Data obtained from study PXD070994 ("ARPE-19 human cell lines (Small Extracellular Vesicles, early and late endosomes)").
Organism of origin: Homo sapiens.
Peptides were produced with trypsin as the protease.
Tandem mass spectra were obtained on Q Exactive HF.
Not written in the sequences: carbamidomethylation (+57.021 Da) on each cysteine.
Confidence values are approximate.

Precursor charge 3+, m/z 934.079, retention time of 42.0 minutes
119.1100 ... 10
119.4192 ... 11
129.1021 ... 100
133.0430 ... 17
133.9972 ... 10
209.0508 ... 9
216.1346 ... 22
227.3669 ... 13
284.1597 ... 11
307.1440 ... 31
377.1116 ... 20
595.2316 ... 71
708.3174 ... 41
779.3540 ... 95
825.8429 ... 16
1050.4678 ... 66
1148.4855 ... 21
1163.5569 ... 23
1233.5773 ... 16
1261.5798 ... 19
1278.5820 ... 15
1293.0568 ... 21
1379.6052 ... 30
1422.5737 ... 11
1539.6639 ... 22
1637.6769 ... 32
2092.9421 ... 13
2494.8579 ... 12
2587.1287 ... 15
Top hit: KSPECDKDTSICTDLDGVALCQCK (highly likely, 90%)
Monoisotopic mass: 2799.2184 Da | Matched intensity: 80% | Bonds covered: 10 of 23 | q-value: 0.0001 | Protein: Protein HEG homolog 1 (HEG1, Q9ULI3) | Residues whose order the peaks leave open: K1-S2, P3-S10, C12-T13, D16-V18, C21-Q22, C23-K24
What each peak is:
307.1440 → y2
595.2316 → y4
708.3174 → y5
779.3540 → y6
1050.4678 → y9
1163.5569 → y10
1278.5820 → y11
1539.6639 → y13
1293.0568 → y22(2+)
216.1346 → b2
1148.4855 → b10
1261.5798 → b11
1637.6769 → b14
129.1021 → y1-H2O
1233.5773 → a11
377.1116 → internal CTD
133.0430 → immonium C(cam)